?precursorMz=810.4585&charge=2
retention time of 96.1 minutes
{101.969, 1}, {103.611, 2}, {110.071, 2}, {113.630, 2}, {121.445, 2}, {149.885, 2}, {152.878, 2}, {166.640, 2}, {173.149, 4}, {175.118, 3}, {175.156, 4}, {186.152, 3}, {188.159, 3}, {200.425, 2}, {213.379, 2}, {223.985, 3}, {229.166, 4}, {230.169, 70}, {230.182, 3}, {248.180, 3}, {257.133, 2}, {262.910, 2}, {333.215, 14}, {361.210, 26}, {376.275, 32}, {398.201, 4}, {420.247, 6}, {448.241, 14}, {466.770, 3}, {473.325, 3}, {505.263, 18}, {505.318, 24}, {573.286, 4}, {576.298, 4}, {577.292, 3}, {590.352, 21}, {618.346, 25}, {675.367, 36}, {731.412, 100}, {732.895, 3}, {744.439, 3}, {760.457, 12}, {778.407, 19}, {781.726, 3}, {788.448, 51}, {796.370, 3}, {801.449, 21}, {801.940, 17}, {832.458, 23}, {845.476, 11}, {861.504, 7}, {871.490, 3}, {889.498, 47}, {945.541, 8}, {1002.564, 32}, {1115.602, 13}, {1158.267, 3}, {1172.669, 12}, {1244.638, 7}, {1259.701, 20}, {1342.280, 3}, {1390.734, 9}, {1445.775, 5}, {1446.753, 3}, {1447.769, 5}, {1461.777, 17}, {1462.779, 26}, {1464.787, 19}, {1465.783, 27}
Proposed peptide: [+229.1629]-MSGLGLTPEEK[+229.1629] (confident)
PTMs: a TMT 6/10/11-plex tag on the N-terminus and a TMT 6/10/11-plex tag on K11
Calculated monoisotopic mass: 1618.9006 Da
Precursor mass error: +1.1 ppm
Intensity explained: 74%
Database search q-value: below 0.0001
Neutral mass: 1618.902 Da
Stretches of unproven order: P8-E9
Peaks accounted for: 376.275 = y1 +K[+229.1629]; 505.318 = y2 +E; 731.412 = y4 +PE; 832.458 = y5 +T; 945.541 = y6 +L; 1002.564 = y7 +G; 1172.669 = y9 +GL; 1259.701 = y10 +S; 361.210 = b1 +[+229.1629]-M; 448.241 = b2 +S; 505.263 = b3 +G; 618.346 = b4 +L; 675.367 = b5 +G; 788.448 = b6 +L; 889.498 = b7 +T; 1115.602 = b9 +PE; 1244.638 = b10 +E; 871.490 = b7-H2O; 333.215 = a1; 420.247 = a2; 590.352 = a4; 760.457 = a6; 861.504 = a7; 801.449 = precursor-H2O^2; 801.940 = precursor-NH3^2; 230.169 = tag ion

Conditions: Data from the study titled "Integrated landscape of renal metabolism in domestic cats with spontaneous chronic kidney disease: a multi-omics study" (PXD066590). The sample analysed here came from Felis catus. Conditions of this sample: material: kidney cortex. Peptides were produced with trypsin as the protease. The experiment used Orbitrap Fusion Lumos as its mass spectrometer.